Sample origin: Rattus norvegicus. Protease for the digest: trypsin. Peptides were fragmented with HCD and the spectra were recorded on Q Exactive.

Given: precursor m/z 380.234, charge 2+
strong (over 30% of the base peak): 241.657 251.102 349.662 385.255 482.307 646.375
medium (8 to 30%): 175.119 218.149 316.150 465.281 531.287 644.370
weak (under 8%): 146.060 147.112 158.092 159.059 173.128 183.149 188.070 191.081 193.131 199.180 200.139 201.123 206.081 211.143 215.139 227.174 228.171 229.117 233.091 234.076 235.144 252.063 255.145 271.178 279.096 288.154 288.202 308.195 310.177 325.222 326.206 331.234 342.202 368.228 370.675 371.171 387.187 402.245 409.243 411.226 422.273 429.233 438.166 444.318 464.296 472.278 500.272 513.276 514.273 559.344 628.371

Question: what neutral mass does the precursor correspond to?
758.453 Da; that is (m/z − 1.00728) times 2.

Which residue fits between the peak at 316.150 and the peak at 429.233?
The match is leucine or isoleucine (L/I): gap 113.083, residue mass 113.084.

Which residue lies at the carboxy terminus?
That is lysine (K).

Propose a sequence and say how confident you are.
ISDILAK [95%]

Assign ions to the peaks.
147.112 → y1
173.128 → a2
200.139 → y2-H2O
201.123 → b2
218.149 → y2
288.154 → a3
316.150 → b3
331.234 → y3
411.226 → b4-H2O
429.233 → b4
444.318 → y4
559.344 → y5
646.375 → y6

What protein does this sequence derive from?
Protein CMSS1 (Cmss1, Q5FVR6), residues 75 to 81 (other genes whose proteins hold it: 2).

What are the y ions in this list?
y1, y2, y3, y4, y5 and y6.

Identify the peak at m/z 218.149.
m/z 218.149 is y2: the last 2 residues (AK), charge 1+.

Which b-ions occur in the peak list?
b2, b3 and b4.